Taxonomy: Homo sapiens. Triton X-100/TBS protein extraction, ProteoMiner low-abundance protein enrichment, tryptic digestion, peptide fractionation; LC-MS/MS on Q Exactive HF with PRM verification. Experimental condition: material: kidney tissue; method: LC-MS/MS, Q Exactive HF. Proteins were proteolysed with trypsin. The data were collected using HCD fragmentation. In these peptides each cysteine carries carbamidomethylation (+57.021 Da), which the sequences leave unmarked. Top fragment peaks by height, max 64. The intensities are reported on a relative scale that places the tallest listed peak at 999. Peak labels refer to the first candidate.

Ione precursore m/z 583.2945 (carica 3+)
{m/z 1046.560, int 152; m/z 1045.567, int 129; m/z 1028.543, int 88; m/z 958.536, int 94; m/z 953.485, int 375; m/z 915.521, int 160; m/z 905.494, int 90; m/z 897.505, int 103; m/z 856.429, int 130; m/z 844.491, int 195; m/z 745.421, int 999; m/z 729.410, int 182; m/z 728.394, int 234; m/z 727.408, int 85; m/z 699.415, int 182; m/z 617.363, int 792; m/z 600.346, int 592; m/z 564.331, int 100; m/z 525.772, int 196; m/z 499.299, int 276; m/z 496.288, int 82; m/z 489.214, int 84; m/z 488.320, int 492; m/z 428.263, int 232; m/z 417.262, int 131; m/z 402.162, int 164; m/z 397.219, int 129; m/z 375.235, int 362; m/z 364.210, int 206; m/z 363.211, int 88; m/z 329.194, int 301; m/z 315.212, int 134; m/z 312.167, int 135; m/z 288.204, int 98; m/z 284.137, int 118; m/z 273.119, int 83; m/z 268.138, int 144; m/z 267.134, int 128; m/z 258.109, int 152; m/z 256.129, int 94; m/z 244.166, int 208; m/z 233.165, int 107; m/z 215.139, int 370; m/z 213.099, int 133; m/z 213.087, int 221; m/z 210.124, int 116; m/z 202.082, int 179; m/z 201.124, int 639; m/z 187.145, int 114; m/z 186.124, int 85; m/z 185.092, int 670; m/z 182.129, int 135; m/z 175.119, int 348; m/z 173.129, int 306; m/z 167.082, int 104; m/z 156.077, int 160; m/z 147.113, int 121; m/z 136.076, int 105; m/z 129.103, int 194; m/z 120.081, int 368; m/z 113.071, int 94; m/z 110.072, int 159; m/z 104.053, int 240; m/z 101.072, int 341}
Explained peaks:
m/z 175.12: y1
m/z 288.20: y2
m/z 375.24: y3
m/z 488.32: y4
m/z 617.36: y5
m/z 745.42: y6
m/z 844.49: y7
m/z 958.54: y8
m/z 1045.57: y9
m/z 273.12: b3
m/z 402.16: b4
m/z 727.41: y6-H2O
m/z 728.39: y6-NH3
m/z 364.21: y6-H2O^2
m/z 1028.54: y9-NH3
m/z 101.07: Imm-Q
m/z 104.05: Imm-M
Possible identities:
1. GSQELGMSNVQELSLR - very high, 99%
Formula: C71H122N22O27S; Theoretical neutral mass: 1746.8570 Da; Share of listed intensity explained: 35%; Bonds covered: 11 of 15; From protein: Brefeldin A-inhibited guanine nucleotide-exchange protein 1 (ARFGEF1, Q9Y6D6); Protein positions: 594-609; Neutral mass: 1746.862 Da
Further peaks fit a co-eluting peptide: KTLSGLEVSMVTAVPGR [z=3] - y3 329.19, y4 428.26, y5 499.30, y6 600.35, y7 699.42, b7 729.41, b9 915.52, b10 1046.56